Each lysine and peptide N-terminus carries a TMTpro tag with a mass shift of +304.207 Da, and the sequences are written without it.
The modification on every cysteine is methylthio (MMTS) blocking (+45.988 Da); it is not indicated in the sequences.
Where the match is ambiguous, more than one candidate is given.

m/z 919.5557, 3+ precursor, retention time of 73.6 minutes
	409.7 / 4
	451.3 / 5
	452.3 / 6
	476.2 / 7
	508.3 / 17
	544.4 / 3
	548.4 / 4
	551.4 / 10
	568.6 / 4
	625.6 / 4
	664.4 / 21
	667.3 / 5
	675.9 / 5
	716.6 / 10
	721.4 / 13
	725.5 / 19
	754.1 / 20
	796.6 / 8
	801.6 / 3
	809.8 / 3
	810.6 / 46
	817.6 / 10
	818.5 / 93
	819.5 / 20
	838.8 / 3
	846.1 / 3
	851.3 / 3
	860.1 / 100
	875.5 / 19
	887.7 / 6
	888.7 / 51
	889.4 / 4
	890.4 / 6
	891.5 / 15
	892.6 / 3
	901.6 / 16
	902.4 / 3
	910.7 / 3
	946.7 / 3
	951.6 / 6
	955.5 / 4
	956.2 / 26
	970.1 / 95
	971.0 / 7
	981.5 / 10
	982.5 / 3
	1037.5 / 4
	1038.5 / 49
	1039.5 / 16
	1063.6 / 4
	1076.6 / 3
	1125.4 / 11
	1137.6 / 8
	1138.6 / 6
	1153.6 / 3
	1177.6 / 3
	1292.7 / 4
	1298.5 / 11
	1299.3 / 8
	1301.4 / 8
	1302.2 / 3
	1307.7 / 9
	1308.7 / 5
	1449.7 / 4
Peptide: VKDGQLTVGLVGYPNVGK, 99%
Formula: C107[13C]21H213N25[15N]6O34
Precursor mass error: +1.3 ppm
Intensity explained: 70%
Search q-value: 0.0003
Protein match: Large subunit GTPase 1 homolog (LSG1, Q9H089)
Position in protein: 382-399
Organism: Homo sapiens
Peak annotations:
451.3,y1
508.3,y2
675.9,b7^2
716.6,b8-H2O^2
721.4,y4
725.5,b8^2
754.1,b9^2
810.6,b10^2
818.5,y5
860.1,b11^2
875.5,y14^2
888.7,b12^2
951.6,b3
970.1,b13^2
981.5,y6
982.5,y6 M+1
1038.5,y7
1039.5,y7 M+1
1125.4,b16^2
1137.6,y8
1138.6,y8 M+1
1153.6,b17^2
1307.7,y10
1308.7,y10 M+1
1449.7,b8

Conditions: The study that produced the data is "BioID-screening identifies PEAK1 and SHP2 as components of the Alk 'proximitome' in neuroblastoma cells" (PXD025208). Biological source: Homo sapiens. Sample conditions: strain: neuroblastoma cell line expressing inducible ALK-BirA*; material: cells; extract: streptavidin pull-down of biotinylated proteins. The digestion used trypsin. Mass spectrometer Orbitrap Fusion Lumos, fragmentation CID. Fragment tolerance: 0.5 m/z.